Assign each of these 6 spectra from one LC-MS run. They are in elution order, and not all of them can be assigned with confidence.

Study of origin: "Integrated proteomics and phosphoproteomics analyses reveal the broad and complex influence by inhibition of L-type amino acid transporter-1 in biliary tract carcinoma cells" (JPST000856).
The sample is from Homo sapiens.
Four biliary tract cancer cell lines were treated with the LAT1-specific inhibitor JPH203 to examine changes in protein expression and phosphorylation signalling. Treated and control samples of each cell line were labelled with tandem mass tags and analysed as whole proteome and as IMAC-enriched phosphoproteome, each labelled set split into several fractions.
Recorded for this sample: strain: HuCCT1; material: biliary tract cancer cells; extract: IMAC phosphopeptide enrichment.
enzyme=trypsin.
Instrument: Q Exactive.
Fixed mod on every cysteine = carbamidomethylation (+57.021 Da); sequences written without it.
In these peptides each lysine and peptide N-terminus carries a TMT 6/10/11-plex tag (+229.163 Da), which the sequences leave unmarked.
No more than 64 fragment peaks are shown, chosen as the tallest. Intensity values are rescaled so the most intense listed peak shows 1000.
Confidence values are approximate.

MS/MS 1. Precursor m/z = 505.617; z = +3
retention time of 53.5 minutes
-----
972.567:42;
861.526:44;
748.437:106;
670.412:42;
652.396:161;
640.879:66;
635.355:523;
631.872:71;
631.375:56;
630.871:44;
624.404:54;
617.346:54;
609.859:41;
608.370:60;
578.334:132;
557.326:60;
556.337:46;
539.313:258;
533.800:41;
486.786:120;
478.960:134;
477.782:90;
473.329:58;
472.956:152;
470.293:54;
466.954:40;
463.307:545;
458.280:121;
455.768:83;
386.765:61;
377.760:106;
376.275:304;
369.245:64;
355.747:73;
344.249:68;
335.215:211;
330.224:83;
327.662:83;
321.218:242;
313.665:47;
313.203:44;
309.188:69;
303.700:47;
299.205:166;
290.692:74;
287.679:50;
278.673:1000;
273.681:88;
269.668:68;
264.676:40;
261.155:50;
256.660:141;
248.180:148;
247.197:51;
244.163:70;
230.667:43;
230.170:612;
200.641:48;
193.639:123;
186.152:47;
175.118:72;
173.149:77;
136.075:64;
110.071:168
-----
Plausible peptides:
1. RTS[Phospho]LGEVSK [high, 98%]
Fragment matches: 376.275 = y1 +K | 463.307 = y2 +S | 748.437 = y5 +GEV | 861.526 = y6 +L | 193.639 = b1++ +R | 244.163 = b2++ +T | 327.662 = b3++ +S[Phospho] | 470.293 = b2-NH3 | 556.337 = b3-H3PO4 | 278.673 = b3-H3PO4++ | 335.215 = b4-H3PO4++ | 477.782 = b7-H3PO4++ | 472.956 = parent-H3PO4+++ | 230.170 = whole tag

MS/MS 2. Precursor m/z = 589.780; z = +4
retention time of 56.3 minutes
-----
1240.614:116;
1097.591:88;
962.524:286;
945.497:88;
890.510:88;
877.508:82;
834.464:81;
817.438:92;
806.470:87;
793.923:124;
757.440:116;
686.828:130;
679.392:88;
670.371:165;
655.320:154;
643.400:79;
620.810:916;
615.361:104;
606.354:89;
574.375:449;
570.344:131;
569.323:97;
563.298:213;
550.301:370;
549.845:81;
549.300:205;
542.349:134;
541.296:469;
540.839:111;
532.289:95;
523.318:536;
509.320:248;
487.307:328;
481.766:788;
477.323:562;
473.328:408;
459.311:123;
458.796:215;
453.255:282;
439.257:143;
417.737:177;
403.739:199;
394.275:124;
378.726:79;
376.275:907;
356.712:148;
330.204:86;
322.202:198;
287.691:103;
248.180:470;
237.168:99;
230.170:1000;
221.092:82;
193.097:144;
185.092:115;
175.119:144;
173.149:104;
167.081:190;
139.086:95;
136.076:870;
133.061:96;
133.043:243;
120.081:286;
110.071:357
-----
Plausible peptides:
1. RAETFAGYDCTNS[Phospho]PTK [high, 99%]
Fragment matches: 376.275 = y1 +K | 477.323 = y2 +T | 574.375 = y3 +P | 287.691 = y3++ | 834.464 = b5 | 417.737 = b5++ | 453.255 = b6++ +A | 962.524 = b7 +G | 481.766 = b7++ | 563.298 = b8++ +Y | 1240.614 = b9 +D | 620.810 = b9++ | 459.311 = y2-H2O | 643.400 = y4-H3PO4 | 322.202 = y4-H3PO4++ | 757.440 = y5-H3PO4 | 569.323 = b3-NH3 | 670.371 = b4-NH3 | 817.438 = b5-NH3 | 945.497 = b7-NH3 | 806.470 = a5 | 193.097 = GY-CO internal | 221.092 = GY internal | 120.081 = immonium F | 133.043 = immonium C(cam) | 136.076 = immonium Y | 230.170 = whole tag

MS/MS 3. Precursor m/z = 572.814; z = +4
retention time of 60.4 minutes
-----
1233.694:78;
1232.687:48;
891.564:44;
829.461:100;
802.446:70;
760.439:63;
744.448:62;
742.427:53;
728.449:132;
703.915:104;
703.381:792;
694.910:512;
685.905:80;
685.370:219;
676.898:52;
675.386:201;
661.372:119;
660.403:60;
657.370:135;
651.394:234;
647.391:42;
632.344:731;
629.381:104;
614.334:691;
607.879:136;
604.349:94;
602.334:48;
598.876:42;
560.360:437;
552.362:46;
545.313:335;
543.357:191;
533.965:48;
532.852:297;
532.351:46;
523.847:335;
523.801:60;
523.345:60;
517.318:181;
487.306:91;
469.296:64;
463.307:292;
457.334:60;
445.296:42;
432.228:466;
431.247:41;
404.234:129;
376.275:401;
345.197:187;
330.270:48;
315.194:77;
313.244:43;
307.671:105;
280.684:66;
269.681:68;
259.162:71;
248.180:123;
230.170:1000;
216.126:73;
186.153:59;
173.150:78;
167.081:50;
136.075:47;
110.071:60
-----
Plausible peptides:
1. DSISAVSSEKVS[Phospho]PSK [high, 99%]
Fragment matches: 376.275 = y1 +K | 463.307 = y2 +S | 560.360 = y3 +P | 280.684 = y3++ | 345.197 = b1 +D | 432.228 = b2 +S | 545.313 = b3 +I | 632.344 = b4 +S | 703.381 = b5 +A | 802.446 = b6 +V | 445.296 = y2-H2O | 629.381 = y4-H3PO4 | 315.194 = y4-H3PO4++ | 728.449 = y5-H3PO4 | 543.357 = y6-H3PO4++ | 607.879 = y7-H3PO4++ | 651.394 = y8-H3PO4++ | 694.910 = y9-H3PO4++ | 744.448 = y10-H3PO4++ | 614.334 = b4-H2O | 685.370 = b5-H2O | 404.234 = a2 | 517.318 = a3 | 604.349 = a4 | 675.386 = a5 | 457.334 = KV internal | 469.296 = EK-H2O internal | 487.306 = EK internal | 661.372 = SSEK internal | 230.170 = whole tag

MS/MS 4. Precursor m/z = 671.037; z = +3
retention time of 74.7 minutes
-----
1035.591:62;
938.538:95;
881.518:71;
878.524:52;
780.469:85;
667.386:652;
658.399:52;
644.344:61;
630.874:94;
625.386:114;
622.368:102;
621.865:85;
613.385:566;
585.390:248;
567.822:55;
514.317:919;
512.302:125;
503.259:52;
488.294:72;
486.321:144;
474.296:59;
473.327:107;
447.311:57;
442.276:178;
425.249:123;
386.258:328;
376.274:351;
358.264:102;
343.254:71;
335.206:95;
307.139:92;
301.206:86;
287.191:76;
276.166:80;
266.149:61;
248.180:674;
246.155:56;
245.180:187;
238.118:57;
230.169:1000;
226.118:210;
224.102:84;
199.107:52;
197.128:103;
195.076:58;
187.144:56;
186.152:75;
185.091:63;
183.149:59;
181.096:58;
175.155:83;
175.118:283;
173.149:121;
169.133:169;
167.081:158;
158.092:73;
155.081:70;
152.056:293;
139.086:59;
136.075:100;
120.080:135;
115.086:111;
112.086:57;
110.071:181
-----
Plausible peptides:
1. GVQVPVS[Phospho]PGTIPQPVAR [high, 99%]
Fragment matches: 175.118 = y1 +R | 246.155 = y2 +A | 442.276 = y4 +PV | 667.386 = y6 +PQ | 780.469 = y7 +I | 881.518 = y8 +T | 938.538 = y9 +G | 1035.591 = y10 +P | 287.191 = b1 +G | 386.258 = b2 +V | 514.317 = b3 +Q | 613.385 = b4 +V | 158.092 = y1-NH3 | 425.249 = y4-NH3 | 878.524 = b7-H3PO4 | 358.264 = a2 | 486.321 = a3 | 585.390 = a4 | 112.086 = immonium R-NH3 | 230.169 = whole tag

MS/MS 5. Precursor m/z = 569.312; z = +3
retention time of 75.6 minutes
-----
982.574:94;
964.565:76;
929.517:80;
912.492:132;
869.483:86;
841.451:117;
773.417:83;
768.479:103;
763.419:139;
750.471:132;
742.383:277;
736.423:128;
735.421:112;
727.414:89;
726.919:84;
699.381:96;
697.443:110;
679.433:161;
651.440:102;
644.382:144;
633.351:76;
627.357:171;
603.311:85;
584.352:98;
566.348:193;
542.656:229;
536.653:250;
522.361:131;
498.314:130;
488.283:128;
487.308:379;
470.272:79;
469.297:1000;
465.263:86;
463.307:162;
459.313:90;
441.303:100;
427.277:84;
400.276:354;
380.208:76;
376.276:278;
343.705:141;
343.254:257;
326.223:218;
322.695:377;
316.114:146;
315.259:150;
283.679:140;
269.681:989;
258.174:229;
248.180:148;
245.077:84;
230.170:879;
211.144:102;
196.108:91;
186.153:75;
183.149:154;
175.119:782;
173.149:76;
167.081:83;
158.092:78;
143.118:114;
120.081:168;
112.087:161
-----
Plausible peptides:
1. LGS[Phospho]PLAVDEALRR [high, 99%]
Fragment matches: 175.119 = y1 +R | 258.174 = y4++ +ALR | 644.382 = y5 +E | 322.695 = y5++ | 380.208 = y6++ +D | 929.517 = y8 +AV | 465.263 = y8++ | 343.254 = b1 +L | 400.276 = b2 +G | 158.092 = y1-NH3 | 427.277 = y3-NH3 | 498.314 = y4-NH3 | 627.357 = y5-NH3 | 742.383 = y6-NH3 | 841.451 = y7-NH3 | 912.492 = y8-NH3 | 633.351 = y12-H3PO4++ | 469.297 = b3-H3PO4 | 566.348 = b4-H3PO4 | 679.433 = b5-H3PO4 | 750.471 = b6-H3PO4 | 964.565 = b8-H3PO4 | 315.259 = a1 | 536.653 = parent-H3PO4+++ | 183.149 = PL-CO internal | 211.144 = PL internal | 245.077 = DE internal | 316.114 = DEA internal | 470.272 = EALR internal | 112.087 = immonium R-NH3 | 230.170 = whole tag

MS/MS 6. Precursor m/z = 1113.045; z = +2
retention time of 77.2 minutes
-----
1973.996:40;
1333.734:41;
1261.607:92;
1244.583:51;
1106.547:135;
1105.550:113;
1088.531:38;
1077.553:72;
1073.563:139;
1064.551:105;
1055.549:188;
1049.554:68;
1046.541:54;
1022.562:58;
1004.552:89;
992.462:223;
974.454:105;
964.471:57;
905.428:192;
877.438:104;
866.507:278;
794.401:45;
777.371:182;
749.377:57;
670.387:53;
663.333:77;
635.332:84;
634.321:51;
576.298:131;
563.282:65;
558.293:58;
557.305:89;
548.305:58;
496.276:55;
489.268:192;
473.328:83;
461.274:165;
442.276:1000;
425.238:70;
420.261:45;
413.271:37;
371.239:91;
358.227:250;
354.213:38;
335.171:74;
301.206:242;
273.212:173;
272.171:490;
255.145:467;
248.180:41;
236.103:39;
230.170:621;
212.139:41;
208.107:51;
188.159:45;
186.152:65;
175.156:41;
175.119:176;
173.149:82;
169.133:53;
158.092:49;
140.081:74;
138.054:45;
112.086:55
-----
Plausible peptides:
1. AGMSSNQSISS[Phospho]PVLDAVPR [medium, 80%]
2. AGMSSNQSIS[Phospho]SPVLDAVPR [very low, 15%]
The peaks do not settle the modification site.
Fragment matches (top candidate): 175.119 = y1 +R | 272.171 = y2 +P | 371.239 = y3 +V | 442.276 = y4 +A | 557.305 = y5 +D | 670.387 = y6 +L | 866.507 = y8 +PV | 301.206 = b1 +A | 358.227 = b2 +G | 489.268 = b3 +M | 576.298 = b4 +S | 663.333 = b5 +S | 777.371 = b6 +N | 905.428 = b7 +Q | 992.462 = b8 +S | 1105.550 = b9 +I | 158.092 = y1-NH3 | 255.145 = y2-NH3 | 354.213 = y3-NH3 | 1022.562 = y10-H3PO4 | 558.293 = b4-H2O | 974.454 = b8-H2O | 1088.531 = b9-NH3 | 1261.607 = b11-H3PO4 | 273.212 = a1 | 461.274 = a3 | 548.305 = a4 | 635.332 = a5 | 749.377 = a6 | 877.438 = a7 | 964.471 = a8 | 1077.553 = a9 | 425.238 = PVLD internal | 496.276 = PVLDA internal | 112.086 = immonium R-NH3 | 230.170 = whole tag | 1106.547 = b9 13C